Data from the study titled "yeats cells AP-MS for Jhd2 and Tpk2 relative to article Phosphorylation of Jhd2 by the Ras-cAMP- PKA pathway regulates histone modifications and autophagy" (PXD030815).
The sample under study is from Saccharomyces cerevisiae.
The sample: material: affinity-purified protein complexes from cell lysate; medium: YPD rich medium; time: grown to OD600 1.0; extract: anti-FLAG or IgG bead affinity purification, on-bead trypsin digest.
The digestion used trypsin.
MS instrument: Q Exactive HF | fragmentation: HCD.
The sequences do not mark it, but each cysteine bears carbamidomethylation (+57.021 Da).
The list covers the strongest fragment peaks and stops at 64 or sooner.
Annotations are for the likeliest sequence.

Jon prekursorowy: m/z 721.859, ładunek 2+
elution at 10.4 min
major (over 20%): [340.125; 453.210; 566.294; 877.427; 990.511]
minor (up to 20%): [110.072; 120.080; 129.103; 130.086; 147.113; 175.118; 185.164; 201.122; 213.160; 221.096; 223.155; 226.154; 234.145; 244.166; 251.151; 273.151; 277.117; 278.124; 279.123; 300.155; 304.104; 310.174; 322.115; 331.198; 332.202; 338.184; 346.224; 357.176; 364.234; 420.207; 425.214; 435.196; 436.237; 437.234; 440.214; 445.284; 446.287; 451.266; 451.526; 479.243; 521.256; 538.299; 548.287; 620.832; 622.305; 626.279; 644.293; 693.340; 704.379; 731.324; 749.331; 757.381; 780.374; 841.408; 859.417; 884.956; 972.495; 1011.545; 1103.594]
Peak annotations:
- y1 +K, 147.113
- y2 +S, 234.145
- y4 +GE, 420.207
- y5 +T, 521.256
- y6 +T, 622.305
- y7 +A, 693.340
- y8 +S, 780.374
- y9 +P, 877.427
- y10 +I, 990.511
- y11 +L, 1103.594
- y12^2 +H, 620.832
- b3 +DSH, 340.125
- b4 +L, 453.210
- b5 +I, 566.294
- y1-H2O, 129.103
- y1-NH3, 130.086
- y9-H2O, 859.417
- y10-H2O, 972.495
- b3-H2O, 322.115
- b4-H2O, 435.196
- b5-H2O, 548.287
- a4, 425.214
- a5, 538.299
- int HL-CO, 223.155
- int HL, 251.151
- int SHL, 338.184
- int PSAT, 357.176
- int HLI, 364.234
- int SHLI, 451.266
- H immonium, 110.072
ID: DSHLIPSATTGESK, probability 0.99
Modified residues: none | Formula: C60H99N17O24 | Monoisotopic mass: 1441.7049 Da | Explained intensity: 78% | Backbone bonds with an ion: 11 of 13 | Termini: one end was not made by the enzyme | Order not shown by the fragments: D1-S2, G11-E12